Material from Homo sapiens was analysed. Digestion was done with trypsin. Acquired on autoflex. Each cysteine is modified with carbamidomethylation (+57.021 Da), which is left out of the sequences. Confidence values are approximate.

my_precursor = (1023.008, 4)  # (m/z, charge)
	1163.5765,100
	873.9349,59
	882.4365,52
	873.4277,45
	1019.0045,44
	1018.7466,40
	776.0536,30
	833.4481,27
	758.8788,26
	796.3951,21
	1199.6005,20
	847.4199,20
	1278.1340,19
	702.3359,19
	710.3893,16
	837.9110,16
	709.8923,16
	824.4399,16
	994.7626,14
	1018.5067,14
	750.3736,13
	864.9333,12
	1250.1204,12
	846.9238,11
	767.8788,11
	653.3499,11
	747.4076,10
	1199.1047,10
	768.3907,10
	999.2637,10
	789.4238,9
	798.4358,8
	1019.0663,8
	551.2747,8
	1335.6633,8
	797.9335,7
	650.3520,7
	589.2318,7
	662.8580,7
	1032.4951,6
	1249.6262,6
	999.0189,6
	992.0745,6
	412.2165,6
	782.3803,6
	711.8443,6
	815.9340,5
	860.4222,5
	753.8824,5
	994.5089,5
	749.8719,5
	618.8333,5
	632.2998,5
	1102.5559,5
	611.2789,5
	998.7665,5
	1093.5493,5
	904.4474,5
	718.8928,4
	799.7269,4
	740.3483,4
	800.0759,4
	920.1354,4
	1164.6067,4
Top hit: S[+79.9663]PPVQPHTPVTISLGTAPSLQNNQPVEFNHAINYVNK
Probability correct: 0.45
Competing matches: SPPVQPHT[+79.9663]PVTISLGTAPSLQNNQPVEFNHAINYVNK (0.10)
These differ only in where the modification sits.
Assignments for the leading candidate: b(5) (589.23), b(11)++ (611.28), b(12)-H3PO4++ (618.83), b(13)-H2O++ (702.34), b(14)-H3PO4++ (718.89), b(15)-H3PO4++ (747.41), b(14)-H2O++ (758.88), b(14)++ (767.88), y(20)+++ (776.05), b(15)++ (796.40), b(16)-H3PO4++ (797.93), b(16)-H3PO4++ M+1 (798.44), y(21)+++ (799.73), b(17)-H3PO4++ (833.45), b(16)-H2O++ (837.91), b(16)++ (846.92), b(16)++ M+1 (847.42), b(17)-H2O++ (873.43), b(17)-NH3++ (873.93), b(17)++ (882.44), p-H2O++++ (1018.51), p-NH3++++ (1018.75), p-NH3++++ M+1 (1019.00), y(20)++ (1163.58), y(21)++ (1199.10), y(21)++ M+1 (1199.60), y(22)++ (1249.63), y(22)++ M+1 (1250.12), y(23)++ (1278.13)